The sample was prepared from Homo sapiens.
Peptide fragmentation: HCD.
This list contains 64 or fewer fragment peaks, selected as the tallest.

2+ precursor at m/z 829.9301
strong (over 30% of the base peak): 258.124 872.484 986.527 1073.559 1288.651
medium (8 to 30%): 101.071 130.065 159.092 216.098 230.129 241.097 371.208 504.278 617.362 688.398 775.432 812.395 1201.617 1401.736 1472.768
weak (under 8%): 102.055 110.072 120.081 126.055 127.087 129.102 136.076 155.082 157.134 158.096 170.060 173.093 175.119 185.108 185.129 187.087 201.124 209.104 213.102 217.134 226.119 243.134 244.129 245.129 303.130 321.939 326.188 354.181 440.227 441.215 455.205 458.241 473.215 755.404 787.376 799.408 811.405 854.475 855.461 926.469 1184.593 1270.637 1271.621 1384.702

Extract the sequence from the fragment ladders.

Precursor at m/z 829.9301 and 2+, hence neutral mass 1657.846 Da.

y-ion ladder, read starting at the C-terminus, from H2O plus a proton (19.018):
y? 504.278: +485.260 = an unresolved gap
y? 617.362: +113.084 = L/I
y? 688.398: +71.036 = A
y? 775.432: +87.034 = S
y? 872.484: +97.052 = P
y? 986.527: +114.043 = N
y? 1073.559: +87.032 = S
y? 1201.617: +128.058 = Q
y? 1288.651: +87.034 = S
y? 1401.736: +113.085 = L/I
y? 1472.768: +71.032 = A
Remaining mass between the last y ion and MH+: 186.08 = W

Take a proton (1.007) as the start and read the b series from the N-terminus:
b2 258.124: +257.117 = a gap that could be A + W, or E + Q
b3 371.208: +113.084 = L/I
b4 458.241: +87.033 = S
b? 787.376: +329.135 = an unresolved gap

These steps get as far as WALSQSNPSAL{485.260}, leaving the gaps open. I and L are not distinguished.

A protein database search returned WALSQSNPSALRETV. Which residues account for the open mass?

485.260: RETV, 485.260 by calculation
Peptide mass: 1657.842 Da (calculated).

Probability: 99%
Ion assignments: Q immonium = 101.07, E immonium = 102.06, int(AL-28) = 157.13, W immonium = 159.09, int(AL) = 185.13, y2-18 = 201.12, int(SQ) = 216.10, a2 = 230.13, b2 = 258.12, int(SQS) = 303.13, b3 = 371.21, b4-18 = 440.23, b4 = 458.24, y4 = 504.28, y5 = 617.36, y6 = 688.40, y7 = 775.43, b7 = 787.38, y8-18 = 854.48, y8-17 = 855.46, y8 = 872.48, y9 = 986.53, y10 = 1073.56, y11-17 = 1184.59, y11 = 1201.62, y12-18 = 1270.64, y12-17 = 1271.62, y12 = 1288.65, y13-17 = 1384.70, y13 = 1401.74, y14 = 1472.77